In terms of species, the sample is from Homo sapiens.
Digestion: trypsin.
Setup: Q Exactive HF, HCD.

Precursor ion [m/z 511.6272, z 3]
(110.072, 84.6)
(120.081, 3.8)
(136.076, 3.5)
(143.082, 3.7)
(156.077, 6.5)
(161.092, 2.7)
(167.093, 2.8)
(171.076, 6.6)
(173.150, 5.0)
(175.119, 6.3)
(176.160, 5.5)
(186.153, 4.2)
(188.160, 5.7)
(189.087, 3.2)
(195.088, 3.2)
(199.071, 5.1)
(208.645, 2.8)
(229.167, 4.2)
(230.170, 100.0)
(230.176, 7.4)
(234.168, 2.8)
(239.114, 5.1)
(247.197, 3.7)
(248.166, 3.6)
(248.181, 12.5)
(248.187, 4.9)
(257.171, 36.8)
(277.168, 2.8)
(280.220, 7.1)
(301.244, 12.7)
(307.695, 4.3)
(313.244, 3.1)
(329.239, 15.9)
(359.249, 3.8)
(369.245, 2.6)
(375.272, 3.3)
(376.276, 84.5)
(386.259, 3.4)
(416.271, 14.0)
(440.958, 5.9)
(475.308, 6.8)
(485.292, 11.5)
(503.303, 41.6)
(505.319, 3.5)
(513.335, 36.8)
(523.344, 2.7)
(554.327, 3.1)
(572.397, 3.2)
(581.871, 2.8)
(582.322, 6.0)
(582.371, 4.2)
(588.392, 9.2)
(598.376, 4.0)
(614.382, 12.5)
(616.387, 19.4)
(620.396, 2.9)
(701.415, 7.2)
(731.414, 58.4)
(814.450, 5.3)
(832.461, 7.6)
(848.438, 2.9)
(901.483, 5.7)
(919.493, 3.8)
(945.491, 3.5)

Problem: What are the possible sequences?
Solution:
- [TMT6plex]-VSSLDTSTHK[TMT6plex] (prob. 99%)

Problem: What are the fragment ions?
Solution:
- 110.072: immonium H
- 161.092: int TS-CO
- 171.076: int TS-H2O
- 189.087: int TS
- 230.170: intact tag
- 239.114: int TH
- 257.171: y2++
- 301.244: a1
- 307.695: y3++
- 329.239: b1
- 359.249: y1-NH3
- 376.276: y1
- 416.271: b2
- 475.308: a3
- 485.292: b3-H2O
- 503.303: b3
- 513.335: y2
- 588.392: a4
- 598.376: b4-H2O
- 614.382: y3
- 616.387: b4
- 701.415: y4
- 731.414: b5
- 814.450: b6-H2O
- 832.461: b6
- 901.483: b7-H2O
- 919.493: b7

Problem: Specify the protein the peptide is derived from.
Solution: ATP-dependent RNA helicase DDX50 (DDX50, Q9BQ39), residues 111 to 120.

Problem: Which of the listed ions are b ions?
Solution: b1, b2, b3, b4, b5, b6 and b7.

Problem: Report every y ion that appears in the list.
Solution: y1, y2, y3 and y4.

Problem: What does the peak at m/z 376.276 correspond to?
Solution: m/z 376.276 is y1: the last residue (K), charge 1+.